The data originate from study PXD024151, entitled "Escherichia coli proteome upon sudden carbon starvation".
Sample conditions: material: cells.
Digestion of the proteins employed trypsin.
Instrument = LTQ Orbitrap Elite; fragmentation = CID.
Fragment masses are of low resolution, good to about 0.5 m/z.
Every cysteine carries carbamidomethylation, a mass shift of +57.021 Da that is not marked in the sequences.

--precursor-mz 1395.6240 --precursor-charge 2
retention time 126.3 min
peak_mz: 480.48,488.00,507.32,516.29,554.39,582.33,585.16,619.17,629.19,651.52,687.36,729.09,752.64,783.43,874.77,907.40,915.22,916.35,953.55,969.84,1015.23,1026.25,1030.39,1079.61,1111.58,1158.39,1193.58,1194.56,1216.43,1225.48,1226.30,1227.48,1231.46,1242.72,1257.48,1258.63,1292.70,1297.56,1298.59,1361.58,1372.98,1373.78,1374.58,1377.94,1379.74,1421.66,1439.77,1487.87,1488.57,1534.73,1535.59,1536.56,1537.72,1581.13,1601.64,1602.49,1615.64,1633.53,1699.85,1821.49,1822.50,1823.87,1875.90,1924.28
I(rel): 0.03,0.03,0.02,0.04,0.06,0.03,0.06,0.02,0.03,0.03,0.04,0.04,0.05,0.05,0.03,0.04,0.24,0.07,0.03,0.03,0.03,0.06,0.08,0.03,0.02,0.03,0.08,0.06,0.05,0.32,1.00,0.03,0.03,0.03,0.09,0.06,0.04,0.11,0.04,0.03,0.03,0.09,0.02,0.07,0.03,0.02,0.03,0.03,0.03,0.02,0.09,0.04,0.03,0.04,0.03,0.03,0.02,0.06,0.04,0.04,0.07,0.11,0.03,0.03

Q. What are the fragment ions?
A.
- y4, 488.00
- a5, 507.32
- b6-17, 619.17
- b7, 783.43
- y7, 915.22
- y7 iso1, 916.35
- b9, 1026.25
- y8, 1030.39
- y9, 1158.39
- y20^2, 1225.48
- y10, 1257.48
- y10 iso1, 1258.63
- y13, 1601.64
- y13 iso1, 1602.49
- b14-17, 1615.64
- b16, 1875.90

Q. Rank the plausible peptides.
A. NLIPPTM[+15.9949]WGYNDDVQDYTYDPEK
Confidence: near certain

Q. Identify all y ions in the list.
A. y4, y7, y8, y9, y10, y13 and y20.

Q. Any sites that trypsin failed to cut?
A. It has none.

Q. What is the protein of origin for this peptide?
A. Dipeptide-binding protein (dppA, P23847), residues 336 to 358.